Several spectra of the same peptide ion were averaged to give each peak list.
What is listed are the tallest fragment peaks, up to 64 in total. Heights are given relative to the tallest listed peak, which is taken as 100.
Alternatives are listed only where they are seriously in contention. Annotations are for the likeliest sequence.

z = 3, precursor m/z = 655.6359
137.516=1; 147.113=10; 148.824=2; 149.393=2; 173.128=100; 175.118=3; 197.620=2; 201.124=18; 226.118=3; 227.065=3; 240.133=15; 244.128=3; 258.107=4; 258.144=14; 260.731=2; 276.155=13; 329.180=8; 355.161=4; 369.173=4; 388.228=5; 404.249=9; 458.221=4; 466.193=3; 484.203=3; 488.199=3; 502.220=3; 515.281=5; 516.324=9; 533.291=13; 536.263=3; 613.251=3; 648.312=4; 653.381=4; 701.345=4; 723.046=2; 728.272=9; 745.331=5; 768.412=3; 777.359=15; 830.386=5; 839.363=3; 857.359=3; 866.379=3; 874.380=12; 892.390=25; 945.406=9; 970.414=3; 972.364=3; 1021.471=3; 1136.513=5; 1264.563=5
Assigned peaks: y1 +K (147.11) | y2 +E (276.16) | y3 +K (404.25) | y4 +E (533.29) | y5 +D (648.31) | y6 +E (777.36) | y7 +D (892.39) | y10 +EDK (1264.56) | b2 +SL (201.12) | b3 +Q (329.18) | b4 +E (458.22) | b6 +KD (701.35) | b7 +E (830.39) | b8 +D (945.41) | y2-H2O (258.14) | y4-H2O (515.28) | y7-H2O (874.38) | y12-H2O^2 (745.33) | a2 (173.13) | KD internal (244.13) | QE internal (258.11) | KDED internal (488.20) | EKDE internal (502.22)
Likeliest peptide: SLQEKDEDKDEDEKEK [99%]
Mods: none; Formula: C79H129N21O37; Calculated mass: 1963.8858 Da; Backbone bonds with an ion: 13 of 15; Protein's organism: Mus musculus; Order not fixed by the main ion series: S1-L2, K5-D6

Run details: Taxonomy: Mus musculus. Spectra were acquired by HCD fragmentation.